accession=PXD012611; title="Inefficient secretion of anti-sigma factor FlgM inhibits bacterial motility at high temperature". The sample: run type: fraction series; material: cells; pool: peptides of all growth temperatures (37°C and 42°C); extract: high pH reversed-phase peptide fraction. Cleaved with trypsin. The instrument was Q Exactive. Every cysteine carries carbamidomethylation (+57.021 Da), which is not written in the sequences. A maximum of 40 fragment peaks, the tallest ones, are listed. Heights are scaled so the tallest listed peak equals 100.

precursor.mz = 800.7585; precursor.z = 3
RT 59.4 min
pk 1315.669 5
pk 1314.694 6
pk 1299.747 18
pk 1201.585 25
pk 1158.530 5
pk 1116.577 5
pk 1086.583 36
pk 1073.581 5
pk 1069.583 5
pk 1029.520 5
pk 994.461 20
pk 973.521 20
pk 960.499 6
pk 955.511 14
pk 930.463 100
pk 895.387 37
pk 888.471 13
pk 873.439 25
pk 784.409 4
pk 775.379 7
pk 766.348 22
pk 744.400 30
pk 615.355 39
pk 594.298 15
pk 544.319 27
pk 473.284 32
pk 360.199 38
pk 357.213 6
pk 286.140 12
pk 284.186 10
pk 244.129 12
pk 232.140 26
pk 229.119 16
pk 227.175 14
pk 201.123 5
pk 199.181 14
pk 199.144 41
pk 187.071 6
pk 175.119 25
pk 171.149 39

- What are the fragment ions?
  175.12,y1
232.14,y2
360.20,y3
473.28,y4
544.32,y5
615.36,y6
744.40,y7
873.44,y8
930.46,y9
1029.52,y10
1201.59,y12
199.14,b2
973.52,b9
1314.69,b12
955.51,b9-H2O
1069.58,b10-NH3
171.15,a2
187.07,int(GE)
199.18,int(II-CO)
201.12,int(IN[+0.9840]-CO)
227.18,int(II)
229.12,int(IN[+0.9840])
244.13,int(N[+0.9840]K)
286.14,int(IDG)
357.21,int(IN[+0.9840]K)

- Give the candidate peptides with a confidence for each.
  1. VVIN[+0.9840]KDTTTIIDGVGEEAAIQGR (confidence 90%)